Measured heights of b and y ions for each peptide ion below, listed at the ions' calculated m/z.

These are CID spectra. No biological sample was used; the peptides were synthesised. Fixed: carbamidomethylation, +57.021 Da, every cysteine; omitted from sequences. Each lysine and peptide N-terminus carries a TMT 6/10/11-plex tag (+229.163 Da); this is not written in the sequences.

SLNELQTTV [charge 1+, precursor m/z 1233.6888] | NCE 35
914.514  100 b6
673.372  91 b4
786.456  91 b5
1015.562  47 b7
544.329  35 b3
804.410  24 y7
1116.610  21 b8
430.286  15 b2
917.494  3 y8

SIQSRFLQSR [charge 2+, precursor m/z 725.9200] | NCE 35
638.864  100 b9++
595.348  59 b8++
650.362  53 y5
1276.721  53 b9
558.345  35 b3
430.286  24 b2
317.202  18 b1
567.823  18 y9++
801.478  18 b5
1189.689  18 b8
503.294  12 y4
645.377  12 b4
1061.630  12 b7
390.210  6 y3
401.243  6 b5++
531.319  6 b7++
893.495  6 y7
948.546  6 b6
1021.554  6 y8

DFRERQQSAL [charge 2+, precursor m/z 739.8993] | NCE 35
567.804  100 y9++
674.352  15 b9++
702.389  9 y6
345.197  7 b1
1134.601  7 y9
638.833  4 b8++
777.409  4 b4
648.367  3 b3
595.317  2 b7++
831.432  2 y7
467.259  1 b5++
494.270  1 y8++
933.510  1 b5

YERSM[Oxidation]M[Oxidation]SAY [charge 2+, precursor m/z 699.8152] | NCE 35
609.278  100 b8++
522.276  33 b2
573.760  33 b7++
678.377  17 b3
877.354  17 y7

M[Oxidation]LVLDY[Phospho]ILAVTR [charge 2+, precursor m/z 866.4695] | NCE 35
817.469  100 b5
1143.581  52 y9
915.470  51 y7
1242.649  26 y10
589.358  21 b3
1355.733  19 y11
1357.704  18 b9
1030.497  16 y8
490.290  14 b2
375.235  12 y3
446.272  12 y4
377.206  11 b1
702.442  10 b4
1173.583  10 b7
1286.667  10 b8
1456.772  9 b10
276.167  7 y2
559.356  6 y5
1060.499  6 b6
672.440  4 y6
572.294  2 y9++
1557.820  2 b11
458.239  1 y7++
515.752  1 y8++

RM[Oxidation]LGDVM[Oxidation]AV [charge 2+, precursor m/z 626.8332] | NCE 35
409.723  100 b5++
568.294  43 b8++
533.307  36 b2
818.439  33 b5
435.227  17 y4
459.257  7 b6++
917.508  5 b6
336.159  2 y3
386.271  2 b1
550.254  2 y5

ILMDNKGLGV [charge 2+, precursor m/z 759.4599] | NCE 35
702.406  100 b4
816.449  90 b5
672.410  65 b8++
615.868  39 b7++
1175.666  39 y9
587.379  37 b3
700.920  33 b9++
343.254  25 b1
1062.582  25 y8
931.541  22 y7
456.338  20 b2
588.336  4 y9++
1343.812  4 b8

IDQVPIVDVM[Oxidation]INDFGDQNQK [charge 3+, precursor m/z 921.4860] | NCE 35
685.408  100 b4
994.613  70 b7
895.545  52 b6
376.276  49 y1
746.436  48 y4
1208.709  46 b9
618.377  37 y3
1294.623  35 y9
861.463  31 y5
1065.553  31 y7
504.334  30 y2
704.357  27 y10++
777.875  27 y11++
884.922  27 y13++
1180.580  25 y8
1468.828  25 b11
1039.525  22 y16++
1109.640  21 b8
1355.744  19 b10
827.409  15 y12++
647.815  13 y9++
458.281  11 b2
533.280  11 y7++
586.340  10 b3
1210.602  10 y19++
1407.707  9 y10
343.254  7 b1
590.793  7 y8++
782.461  7 b5
1697.898  7 b13
934.456  6 y14++
990.999  6 y15++
1582.871  5 b12
1153.088  4 y18++
1554.742  4 y11
1089.059  3 y17++
1768.837  3 y13
1844.967  3 b14
373.722  1 y4++
459.746  1 y6++